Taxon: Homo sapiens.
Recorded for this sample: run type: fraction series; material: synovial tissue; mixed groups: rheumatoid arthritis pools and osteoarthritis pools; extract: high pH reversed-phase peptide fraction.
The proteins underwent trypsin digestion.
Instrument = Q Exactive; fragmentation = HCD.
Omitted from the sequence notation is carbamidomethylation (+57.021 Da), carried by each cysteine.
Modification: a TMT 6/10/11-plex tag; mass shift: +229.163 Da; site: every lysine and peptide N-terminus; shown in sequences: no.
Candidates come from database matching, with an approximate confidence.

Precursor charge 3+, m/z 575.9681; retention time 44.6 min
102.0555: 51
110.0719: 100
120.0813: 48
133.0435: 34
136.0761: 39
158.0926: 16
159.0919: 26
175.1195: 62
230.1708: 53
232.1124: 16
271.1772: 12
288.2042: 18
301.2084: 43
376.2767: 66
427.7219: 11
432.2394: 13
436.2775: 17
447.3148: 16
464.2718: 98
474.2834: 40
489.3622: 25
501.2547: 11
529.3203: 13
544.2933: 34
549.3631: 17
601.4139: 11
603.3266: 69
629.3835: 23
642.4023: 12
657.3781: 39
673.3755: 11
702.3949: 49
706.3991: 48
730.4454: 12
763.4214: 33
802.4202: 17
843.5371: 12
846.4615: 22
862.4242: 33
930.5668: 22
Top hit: AYLEGTCVEWLR
Certainty: very high, 99%
Calculated mass: 1724.8759 Da
Precursor error: +3.8 ppm
Intensity explained: 60%
Backbone bonds with an ion: 10 of 11
Source protein: HLA class I histocompatibility antigen, C alpha chain (HLA-C, P10321)
Protein positions: 182-193
Species: Homo sapiens
Peak labels:
  102.06 immonium E
  133.04 immonium C(cam)
  136.08 immonium Y
  158.09 y1-NH3
  159.09 immonium W
  175.12 y1
  230.17 cleaved tag
  271.18 y2-NH3
  288.20 y2
  301.21 b1
  436.28 a2
  464.27 b2
  474.28 y3
  549.36 a3
  603.33 y4
  702.39 y5
  706.40 b4
  763.42 b5
  846.46 b6-H2O
  862.42 y6